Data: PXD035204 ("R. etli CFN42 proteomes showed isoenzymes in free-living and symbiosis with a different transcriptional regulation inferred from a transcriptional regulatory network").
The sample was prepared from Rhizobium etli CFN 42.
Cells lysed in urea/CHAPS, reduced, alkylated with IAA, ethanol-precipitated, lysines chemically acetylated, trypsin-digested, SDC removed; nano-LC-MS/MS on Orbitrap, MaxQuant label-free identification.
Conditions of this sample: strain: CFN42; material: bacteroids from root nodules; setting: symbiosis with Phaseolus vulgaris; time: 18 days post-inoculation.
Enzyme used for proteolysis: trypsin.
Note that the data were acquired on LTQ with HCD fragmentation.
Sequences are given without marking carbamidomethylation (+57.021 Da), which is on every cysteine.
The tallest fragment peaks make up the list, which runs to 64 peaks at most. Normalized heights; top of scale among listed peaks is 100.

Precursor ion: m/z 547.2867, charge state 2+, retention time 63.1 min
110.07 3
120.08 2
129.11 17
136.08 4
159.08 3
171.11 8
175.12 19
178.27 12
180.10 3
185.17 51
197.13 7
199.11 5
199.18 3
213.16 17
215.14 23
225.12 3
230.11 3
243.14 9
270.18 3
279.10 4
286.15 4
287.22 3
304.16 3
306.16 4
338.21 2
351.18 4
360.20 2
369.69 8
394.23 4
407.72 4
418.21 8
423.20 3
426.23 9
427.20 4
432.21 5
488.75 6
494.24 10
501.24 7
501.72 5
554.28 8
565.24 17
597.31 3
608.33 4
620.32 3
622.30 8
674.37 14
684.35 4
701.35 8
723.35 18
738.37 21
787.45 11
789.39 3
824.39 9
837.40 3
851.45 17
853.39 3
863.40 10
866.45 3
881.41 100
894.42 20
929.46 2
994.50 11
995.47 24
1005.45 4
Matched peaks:
120.08 → imm(F)
159.08 → GT internal
171.11 → LG internal
175.12 → y1
185.17 → a2
213.16 → b2
230.11 → TQ internal
270.18 → b3
432.21 → y8-H2O^2
488.75 → y9-H2O^2
494.24 → y4
622.30 → y5
723.35 → y6
824.39 → y7
863.40 → y8-H2O
881.41 → y8
994.50 → y9
Peptide matches:
1. VLGTTQGFDR (prob. 0.99)
Formula: C47H76N14O16 | Cleavages seen: 7 of 9 | Protein match: Putative pyruvate, phosphate dikinase regulatory protein (RHE_CH00001, Q2KEA1) | Residues: 214-223 | Organism: Rhizobium etli | Precursor neutral mass: 1092.559 Da | Residues the ladder does not order: G7-D9
Likely co-fragmented peptide: YDIFGHGGAR, charge 2, m/z 546.77; its peaks: b2 279.10, y4 360.20, y6 554.28, y7 701.35, y9 929.46